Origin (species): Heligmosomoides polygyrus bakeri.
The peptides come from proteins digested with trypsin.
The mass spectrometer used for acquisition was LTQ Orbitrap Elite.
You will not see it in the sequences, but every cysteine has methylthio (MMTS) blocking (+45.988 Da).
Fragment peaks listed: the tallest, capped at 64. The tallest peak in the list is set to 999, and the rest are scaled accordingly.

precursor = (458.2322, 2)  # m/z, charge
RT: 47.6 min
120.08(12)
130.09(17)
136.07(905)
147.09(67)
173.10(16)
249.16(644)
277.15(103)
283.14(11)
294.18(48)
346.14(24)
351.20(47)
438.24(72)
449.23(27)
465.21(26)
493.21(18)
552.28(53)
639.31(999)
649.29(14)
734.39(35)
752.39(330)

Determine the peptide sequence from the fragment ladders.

For the precursor at m/z 458.2322 in charge state 2+, the neutral mass is 914.450 Da.

y series, read from the C-terminus, starting from water plus a proton (19.018):
y2 294.18: +275.16 = possibly F + K (order not shown)
y3 351.20: +57.02 = G
y4 438.24: +87.04 = S
y5 552.28: +114.04 = N
y6 639.31: +87.03 = S
y7 752.39: +113.08 = L/I
Whole peptide (MH+) minus the last y ion: 163.07 = Y

Sequence with mass gaps: YLSNSG{275.16}. Each L may be isoleucine.

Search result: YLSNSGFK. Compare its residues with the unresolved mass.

Gap 275.16 -> FK (275.163)
Total: 914.450 Da calculated, 914.450 Da from the precursor.

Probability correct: 0.99
Peaks accounted for: y6 639.31; Y immonium 136.07; a2 249.16; y7 752.39; b2 277.15; y4 438.24; y5 552.28; y2 294.18; y3 351.20; y7-18 734.39; precursor-18^2 449.23; y1-17 130.09